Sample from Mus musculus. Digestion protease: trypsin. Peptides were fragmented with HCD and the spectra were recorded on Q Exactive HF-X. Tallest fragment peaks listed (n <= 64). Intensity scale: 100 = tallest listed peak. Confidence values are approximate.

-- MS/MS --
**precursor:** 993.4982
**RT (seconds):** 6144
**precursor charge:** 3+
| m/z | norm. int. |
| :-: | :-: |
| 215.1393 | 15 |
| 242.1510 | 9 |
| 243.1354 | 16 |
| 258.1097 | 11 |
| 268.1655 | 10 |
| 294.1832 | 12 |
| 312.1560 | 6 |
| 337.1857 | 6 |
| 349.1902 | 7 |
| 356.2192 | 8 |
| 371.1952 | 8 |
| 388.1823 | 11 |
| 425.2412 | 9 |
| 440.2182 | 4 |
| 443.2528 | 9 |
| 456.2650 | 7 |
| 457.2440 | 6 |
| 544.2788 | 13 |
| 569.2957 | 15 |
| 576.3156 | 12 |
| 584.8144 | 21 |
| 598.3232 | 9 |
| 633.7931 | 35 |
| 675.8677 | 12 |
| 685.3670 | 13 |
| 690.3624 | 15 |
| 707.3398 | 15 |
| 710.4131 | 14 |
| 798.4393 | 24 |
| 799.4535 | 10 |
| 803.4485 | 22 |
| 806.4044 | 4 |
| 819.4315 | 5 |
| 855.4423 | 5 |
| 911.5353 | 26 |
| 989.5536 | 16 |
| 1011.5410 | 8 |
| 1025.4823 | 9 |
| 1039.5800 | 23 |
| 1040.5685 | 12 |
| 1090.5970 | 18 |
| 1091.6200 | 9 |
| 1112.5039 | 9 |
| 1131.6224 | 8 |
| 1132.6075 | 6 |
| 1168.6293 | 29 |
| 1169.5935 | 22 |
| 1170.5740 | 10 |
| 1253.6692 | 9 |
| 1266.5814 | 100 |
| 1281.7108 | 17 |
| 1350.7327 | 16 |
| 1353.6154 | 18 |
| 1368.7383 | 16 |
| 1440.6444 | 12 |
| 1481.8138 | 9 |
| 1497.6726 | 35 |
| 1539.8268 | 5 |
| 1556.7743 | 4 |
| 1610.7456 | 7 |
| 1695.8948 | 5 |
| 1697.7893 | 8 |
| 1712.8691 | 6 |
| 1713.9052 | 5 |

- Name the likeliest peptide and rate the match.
  KGSDPLSLLQELSLGSSPGSNGFYSYFK (0.99)

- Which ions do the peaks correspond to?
  int(EL-CO) 215.1393
int(LQ) 242.1510
int(EL) 243.1354
int(QE) 258.1097
y2 294.1832
int(LQE) 371.1952
b4 388.1823
y3-NH3 440.2182
int(ELSL) 443.2528
b9 2+ 456.2650
y3 457.2440
y4 544.2788
b11 2+ 584.8144
b6 598.3232
y11 2+ 633.7931
b13-H2O 2+ 675.8677
y5 707.3398
b8 798.4393
b9 911.5353
y8 1025.4823
b10 1039.5800
y9 1112.5039
b11 1168.6293
y11 1266.5814
b12 1281.7108
b13-H2O 1350.7327
y12 1353.6154
b13 1368.7383
y13 1440.6444
b14 1481.8138
y14 1497.6726
y15 1610.7456
b17-NH3 1695.8948
y16 1697.7893